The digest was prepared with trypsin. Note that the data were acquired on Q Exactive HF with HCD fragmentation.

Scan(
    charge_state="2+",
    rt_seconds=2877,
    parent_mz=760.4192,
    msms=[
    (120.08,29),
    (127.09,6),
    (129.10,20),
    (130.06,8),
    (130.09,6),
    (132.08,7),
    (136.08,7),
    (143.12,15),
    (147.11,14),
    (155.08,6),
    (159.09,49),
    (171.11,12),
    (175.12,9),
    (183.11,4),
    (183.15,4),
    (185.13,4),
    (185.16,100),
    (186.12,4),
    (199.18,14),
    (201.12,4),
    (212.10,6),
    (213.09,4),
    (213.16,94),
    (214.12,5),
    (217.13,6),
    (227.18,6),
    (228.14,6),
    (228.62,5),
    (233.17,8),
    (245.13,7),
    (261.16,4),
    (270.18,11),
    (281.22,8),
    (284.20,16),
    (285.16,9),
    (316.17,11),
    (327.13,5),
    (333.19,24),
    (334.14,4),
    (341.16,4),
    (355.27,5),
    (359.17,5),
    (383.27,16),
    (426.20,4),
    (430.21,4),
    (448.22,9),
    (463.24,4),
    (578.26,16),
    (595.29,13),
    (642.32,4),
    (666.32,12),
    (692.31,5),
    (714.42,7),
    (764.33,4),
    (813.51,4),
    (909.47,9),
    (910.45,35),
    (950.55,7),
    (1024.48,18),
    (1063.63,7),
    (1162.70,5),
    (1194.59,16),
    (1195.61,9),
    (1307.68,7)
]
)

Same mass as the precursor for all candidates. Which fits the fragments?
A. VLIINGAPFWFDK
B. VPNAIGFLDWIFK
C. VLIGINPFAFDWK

Final answer: C, VLIGINPFAFDWK. Matched b and y ions per candidate: 6 for A, 1 for B and 11 for C.

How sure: high
Annotated peaks:
  120.08 immonium F
  129.10 y1-H2O
  130.09 y1-NH3
  143.12 internal-IG-CO
  147.11 y1
  159.09 immonium W
  171.11 internal-IG
  185.16 a2
  199.18 internal-LI-CO
  212.10 internal-NP
  213.16 b2
  217.13 internal-PF-CO
  227.18 internal-LI
  228.14 internal-IN
  245.13 internal-PF
  284.20 internal-LIG
  285.16 internal-GIN
  316.17 y2-NH3
  333.19 y2
  334.14 internal-AFD
  355.27 a4
  359.17 internal-NPF
  383.27 b4
  430.21 y3-H2O
  448.22 y3
  463.24 internal-PFAF
  578.26 y4-NH3
  595.29 y4
  666.32 y5
  910.45 y7
  1024.48 y8
  1194.59 y10
  1307.68 y11